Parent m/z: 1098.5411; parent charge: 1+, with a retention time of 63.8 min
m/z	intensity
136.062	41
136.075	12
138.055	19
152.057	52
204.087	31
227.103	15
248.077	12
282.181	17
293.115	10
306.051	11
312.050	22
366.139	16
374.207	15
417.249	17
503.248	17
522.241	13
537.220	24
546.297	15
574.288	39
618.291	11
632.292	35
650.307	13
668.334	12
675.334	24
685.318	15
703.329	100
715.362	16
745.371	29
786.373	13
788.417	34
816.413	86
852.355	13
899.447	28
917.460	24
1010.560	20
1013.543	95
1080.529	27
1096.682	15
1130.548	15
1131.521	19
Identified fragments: {"282.181": "b3 +APL", "574.288": "b5 +YE", "703.329": "b6 +E", "816.413": "b7 +I", "917.460": "b8 +T", "685.318": "b6-18", "899.447": "b8-18", "675.334": "a6", "788.417": "a7", "1080.529": "parent-18", "374.207": "int PLY", "503.248": "int PLYE", "632.292": "int PLYEE", "745.371": "int PLYEEI", "136.075": "imm(Y)"}
Candidate peptides:
#1 APLYEEITY: very high, 99%
Modifications: none
Calculated monoisotopic mass: 1097.5281 Da
Mass error: +5.2 ppm
Intensity explained: 48%
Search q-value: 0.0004
Protein match: E3 ubiquitin-protein ligase MGRN1 (MGRN1, O60291)
Protein positions: 408-416
Measured neutral mass: 1097.534 Da
Residues the ladder does not order: A1-L3, Y4-E5

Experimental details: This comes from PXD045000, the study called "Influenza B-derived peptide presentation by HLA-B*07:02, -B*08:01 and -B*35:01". Derived from Homo sapiens. Recorded for this sample: strain: C1R.B*35:01; material: B-lymphoblastoid cells; genotype: transfected with HLA-B*35:01; treatment: uninfected; extract: HLA class I peptides immunopurified with W6/32 antibody; fraction: pool 2. Note that the peptides were measured with no protease digestion. Data were collected on Q Exactive.